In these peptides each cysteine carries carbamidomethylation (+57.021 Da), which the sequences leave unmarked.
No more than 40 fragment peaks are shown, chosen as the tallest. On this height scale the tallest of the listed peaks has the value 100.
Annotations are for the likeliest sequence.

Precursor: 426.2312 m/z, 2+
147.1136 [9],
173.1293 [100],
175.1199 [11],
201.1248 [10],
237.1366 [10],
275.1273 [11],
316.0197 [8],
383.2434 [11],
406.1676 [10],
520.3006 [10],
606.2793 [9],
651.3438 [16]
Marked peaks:
- 173.1293: a2
- 651.3438: y5
- 383.2434: y3
- 275.1273: int HH
- 201.1248: b2
- 520.3006: y4
- 237.1366: int HV
- 406.1676: int MHH
- 147.1136: y1
- 606.2793: b5
Best match: SLMHHVK
Reliability: 99%
Mods: none
Molecular formula: C37H62N12O9S
Theoretical neutral mass: 850.4483 Da
Mass error: -0.6 ppm
Share of listed intensity explained: 91%
Bonds covered: 5 of 6
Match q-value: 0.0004
Taxon: Homo sapiens
Residues whose order the peaks leave open: S1-L2

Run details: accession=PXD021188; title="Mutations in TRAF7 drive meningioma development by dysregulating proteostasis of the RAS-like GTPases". The sample analysed here came from Homo sapiens. Conditions of this sample: material: primary meningeal cells; extract: tryptic digest, total proteome. Protein digestion was performed with trypsin. MS instrument: Q Exactive HF.